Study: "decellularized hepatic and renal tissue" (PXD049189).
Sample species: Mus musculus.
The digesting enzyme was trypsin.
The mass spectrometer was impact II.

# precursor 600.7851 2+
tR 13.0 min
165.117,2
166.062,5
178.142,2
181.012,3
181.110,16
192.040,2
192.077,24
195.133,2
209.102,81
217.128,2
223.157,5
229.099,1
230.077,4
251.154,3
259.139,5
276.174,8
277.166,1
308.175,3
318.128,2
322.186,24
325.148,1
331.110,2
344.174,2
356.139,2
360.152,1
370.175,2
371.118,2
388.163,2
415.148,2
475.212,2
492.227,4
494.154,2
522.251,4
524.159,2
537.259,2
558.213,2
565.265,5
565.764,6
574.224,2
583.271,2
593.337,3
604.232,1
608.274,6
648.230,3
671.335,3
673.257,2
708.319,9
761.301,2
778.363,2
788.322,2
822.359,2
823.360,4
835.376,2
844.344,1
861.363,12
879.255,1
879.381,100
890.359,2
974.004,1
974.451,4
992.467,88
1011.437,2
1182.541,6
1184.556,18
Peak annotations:
y8: 879.381
y9: 992.467
b2: 209.102
b3: 322.186
a2: 181.110
y8-H2O: 861.363
y6: 708.319
y10²⁺ M+1: 565.764
b6: 608.274
y10²⁺: 565.265
y2-NH3: 259.139
internal ND: 230.077
y9-H2O: 974.451
internal HIG: 308.175
y4-NH3: 475.212
y7: 822.359
internal TSE: 318.128
First choice: AHIGNDTSETR
Probability correct: 0.99
Could also be: nothing close
Chemical formula: C47H77N17O20 | Calculated monoisotopic mass: 1199.5531 Da | Bonds covered: 6 of 10 | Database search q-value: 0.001 | Measured neutral mass: 1199.556 Da | Termini: one end was not made by the enzyme | Order not fixed by the main ion series: T7-R11